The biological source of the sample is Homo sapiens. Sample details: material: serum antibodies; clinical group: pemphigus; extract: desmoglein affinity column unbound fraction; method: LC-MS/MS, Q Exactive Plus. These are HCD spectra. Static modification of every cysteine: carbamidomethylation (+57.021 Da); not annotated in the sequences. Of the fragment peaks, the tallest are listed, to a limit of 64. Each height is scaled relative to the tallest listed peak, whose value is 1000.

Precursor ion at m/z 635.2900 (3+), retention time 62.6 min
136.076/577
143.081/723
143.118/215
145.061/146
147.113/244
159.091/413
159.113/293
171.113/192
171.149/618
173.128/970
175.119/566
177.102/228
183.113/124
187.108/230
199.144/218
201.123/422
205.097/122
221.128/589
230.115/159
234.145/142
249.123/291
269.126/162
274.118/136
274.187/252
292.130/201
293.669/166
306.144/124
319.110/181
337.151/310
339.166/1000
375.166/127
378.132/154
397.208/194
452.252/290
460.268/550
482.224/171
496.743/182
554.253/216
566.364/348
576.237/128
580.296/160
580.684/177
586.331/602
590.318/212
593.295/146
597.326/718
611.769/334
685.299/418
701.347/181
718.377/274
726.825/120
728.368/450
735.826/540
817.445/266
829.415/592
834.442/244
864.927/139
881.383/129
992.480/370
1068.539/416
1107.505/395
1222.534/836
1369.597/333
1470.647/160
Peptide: AASGFTFDDYTMHWVR (prob. 90%)
Modifications: none; Formula: C87H118N22O25S; Theoretical neutral mass: 1902.8359 Da; Explained intensity: 55%; Cleavages seen: 13 of 15; Protein: Immunoglobulin heavy variable 3-43 (IGHV3-43, A0A0B4J1X8); Organism: Homo sapiens; Precursor neutral mass: 1902.848 Da
Labelled peaks: Imm-Y 136.08; b2+ 143.08; SG internal 145.06; Imm-W 159.09; y1+ 175.12; GF-CO internal 177.10; GF internal 205.10; FT-CO internal 221.13; b3+ 230.12; FT internal 249.12; b4-H2O+ 269.13; SGF-H2O internal 274.12; y2+ 274.19; SGF internal 292.13; GFT internal 306.14; FDD internal 378.13; y3+ 460.27; y7++ 496.74; y8++ 554.25; y4-NH3+ 580.30; y4+ 597.33; y9++ 611.77; y10++ 685.30; y11-H2O++ 726.83; y5+ 728.37; y11++ 735.83; y6+ 829.42; y14++ 881.38; y7+ 992.48; y8+ 1107.51; y9+ 1222.53; y10+ 1369.60; y11+ 1470.65